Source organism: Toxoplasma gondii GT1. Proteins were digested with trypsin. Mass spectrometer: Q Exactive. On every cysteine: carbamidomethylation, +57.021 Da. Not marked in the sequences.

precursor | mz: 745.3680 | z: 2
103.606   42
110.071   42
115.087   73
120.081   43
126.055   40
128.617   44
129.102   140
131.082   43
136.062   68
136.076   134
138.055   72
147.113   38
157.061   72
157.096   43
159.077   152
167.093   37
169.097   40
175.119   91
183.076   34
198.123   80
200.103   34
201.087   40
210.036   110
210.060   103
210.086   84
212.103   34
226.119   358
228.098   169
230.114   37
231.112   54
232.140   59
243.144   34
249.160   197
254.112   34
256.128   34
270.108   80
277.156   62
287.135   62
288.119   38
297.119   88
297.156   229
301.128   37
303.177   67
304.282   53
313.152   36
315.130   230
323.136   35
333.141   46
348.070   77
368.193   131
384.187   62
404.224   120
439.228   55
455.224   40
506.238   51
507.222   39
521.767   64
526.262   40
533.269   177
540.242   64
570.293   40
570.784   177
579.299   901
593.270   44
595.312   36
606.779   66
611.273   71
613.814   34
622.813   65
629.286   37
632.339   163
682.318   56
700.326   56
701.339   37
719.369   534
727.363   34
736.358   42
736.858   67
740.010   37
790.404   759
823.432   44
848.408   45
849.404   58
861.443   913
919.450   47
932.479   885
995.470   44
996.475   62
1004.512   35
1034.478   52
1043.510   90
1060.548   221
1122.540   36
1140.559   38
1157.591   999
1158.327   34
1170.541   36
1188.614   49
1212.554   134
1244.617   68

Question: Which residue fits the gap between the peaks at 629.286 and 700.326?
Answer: Delta = 71.040; match: alanine (A) (residue mass 71.037).

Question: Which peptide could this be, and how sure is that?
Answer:
  ASSSPQAAASVETAGR 99%

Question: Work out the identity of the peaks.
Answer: y1 175.12 | y2 232.14 | y3 303.18 | y4 404.22 | y5 533.27 | y6 632.34 | y7 719.37 | y8 790.40 | y9 861.44 | y10 932.48 | y11 1060.55 | y12 1157.59 | y12^2 579.30 | y13 1244.62 | y13^2 622.81 | b2 159.08 | b4 333.14 | b7 629.29 | b8 700.33 | y11-17 1043.51 | y11-18^2 521.77 | y12-17 1140.56 | y12-18^2 570.29 | y12-17^2 570.78 | y13-18^2 613.81 | y15-17^2 701.34 | b3-18 228.10 | b4-18 315.13 | b6-18 540.24 | b7-18 611.27 | b8-18 682.32 | a2 131.08 | precursor-18^2 736.36 | precursor-17^2 736.86 | PQ-28 internal 198.12 | QA internal 200.10 | AAS-18 internal 212.10 | PQ internal 226.12 | AAS internal 230.11 | PQA internal 297.16 | SPQ internal 313.15 | PQAA internal 368.19 | SPQA internal 384.19 | PQAAA internal 439.23 | PQAAAS internal 526.26

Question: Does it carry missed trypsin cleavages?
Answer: None.

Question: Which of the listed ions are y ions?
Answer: y1, y2, y3, y4, y5, y6, y7, y8, y9, y10, y11, y12 and y13.

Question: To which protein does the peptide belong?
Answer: Adapter-related protein (TGGT1_244290, S7UFM1), residues 820 to 835.

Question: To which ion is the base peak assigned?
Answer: m/z 1157.591 is due to y12, that is, the last 12 residues (PQAAASVETAGR), charge 1+.